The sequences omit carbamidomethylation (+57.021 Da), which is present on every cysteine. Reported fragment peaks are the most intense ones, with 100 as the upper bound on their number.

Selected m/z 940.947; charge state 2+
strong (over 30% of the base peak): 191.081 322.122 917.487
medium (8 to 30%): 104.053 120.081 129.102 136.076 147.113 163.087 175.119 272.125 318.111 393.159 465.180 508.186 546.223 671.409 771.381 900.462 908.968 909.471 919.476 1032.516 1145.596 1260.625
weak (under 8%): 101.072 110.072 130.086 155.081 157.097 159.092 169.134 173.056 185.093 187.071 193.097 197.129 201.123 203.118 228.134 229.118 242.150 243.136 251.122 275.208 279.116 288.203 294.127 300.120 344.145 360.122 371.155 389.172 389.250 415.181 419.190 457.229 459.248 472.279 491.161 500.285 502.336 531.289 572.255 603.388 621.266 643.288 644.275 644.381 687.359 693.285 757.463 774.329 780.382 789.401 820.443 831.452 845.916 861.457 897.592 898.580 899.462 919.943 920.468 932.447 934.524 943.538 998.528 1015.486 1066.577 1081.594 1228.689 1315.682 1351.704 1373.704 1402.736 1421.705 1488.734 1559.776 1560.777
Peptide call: (carb)-FMADIDLDPGCTLNKK (0.99)
Mods: carbamylation on the N-terminus
Chemical formula: C80H129N21O27S2
Protein match: Threonine--tRNA ligase 1, cytoplasmic (TARS1, P26639)
Taxon: Homo sapiens
Observed mass: 1879.879 Da
Stretches of unproven order: P9-C11
Peak labels: y8 at 917.487 | b2 at 322.122 | b1 at 191.081 | internal MAD at 318.111 | b4 at 508.186 | imm(F) at 120.081 | a1 at 163.087 | b3 at 393.159 | y11 at 1260.625 | y1-18 at 129.102 | y9 at 1032.516 | imm(M) at 104.053 | y14-18^2 at 771.381 | y10 at 1145.596 | y8-17 at 900.462 | y1 at 147.113 | internal ADID at 415.181 | internal DI at 229.118 | y1-17 at 130.086 | internal DID at 344.145 | internal PGCTLN at 643.288 | internal DI-28 at 201.123 | y3 at 389.250 | b5 at 621.266 | y8^2 at 459.248 | y12 at 1373.704 | y13 at 1488.734 | a2 at 294.127 | y15^2 at 845.916 | y12^2 at 687.359 | internal LN at 228.134 | y14^2 at 780.382 | internal DIDL at 457.229 | y14 13C at 1560.777 | y14 at 1559.776 | y4 at 502.336 | y2 at 275.208 | internal PG at 155.081 | y5 at 603.388 | y9-17 at 1015.486 | internal AD at 187.071

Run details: Species: Homo sapiens. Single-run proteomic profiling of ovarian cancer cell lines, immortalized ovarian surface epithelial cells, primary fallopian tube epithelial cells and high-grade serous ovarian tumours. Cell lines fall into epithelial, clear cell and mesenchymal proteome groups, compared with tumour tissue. Sample conditions: material: cell line; strain: KURAMOCHI. Proteolysis was carried out with trypsin. Fragmented by HCD.